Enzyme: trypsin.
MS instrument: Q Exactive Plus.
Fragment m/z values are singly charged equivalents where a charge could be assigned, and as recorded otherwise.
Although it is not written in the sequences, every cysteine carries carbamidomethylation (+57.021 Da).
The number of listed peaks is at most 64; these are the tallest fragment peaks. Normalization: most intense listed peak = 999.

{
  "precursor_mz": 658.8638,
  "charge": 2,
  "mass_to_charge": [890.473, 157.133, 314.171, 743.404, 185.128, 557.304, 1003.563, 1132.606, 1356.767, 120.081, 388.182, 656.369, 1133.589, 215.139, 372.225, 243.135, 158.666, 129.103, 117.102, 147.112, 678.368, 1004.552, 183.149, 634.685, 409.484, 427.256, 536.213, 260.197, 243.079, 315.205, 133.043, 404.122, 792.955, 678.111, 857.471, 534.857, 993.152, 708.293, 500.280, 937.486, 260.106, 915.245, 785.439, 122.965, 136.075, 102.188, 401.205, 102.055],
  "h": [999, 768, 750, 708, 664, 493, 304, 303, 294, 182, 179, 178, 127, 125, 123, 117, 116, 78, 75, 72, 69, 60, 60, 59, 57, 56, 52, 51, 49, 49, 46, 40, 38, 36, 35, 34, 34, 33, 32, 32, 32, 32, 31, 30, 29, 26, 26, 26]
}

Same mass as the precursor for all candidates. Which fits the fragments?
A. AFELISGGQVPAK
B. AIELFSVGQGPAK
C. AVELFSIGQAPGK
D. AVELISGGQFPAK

B, peptide AIELFSVGQGPAK.

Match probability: 0.99
What each peak is: 147.112 y1, 315.205 y3, 372.225 y4, 500.280 y5, 557.304 y6, 656.369 y7, 743.404 y8, 890.473 y9, 1003.563 y10, 1132.606 y11, 185.128 b2, 314.171 b3, 427.256 b4, 129.103 y1-H2O, 157.133 a2, 215.139 int. IE-CO, 243.135 int. IE, 102.055 imm E, 120.081 imm F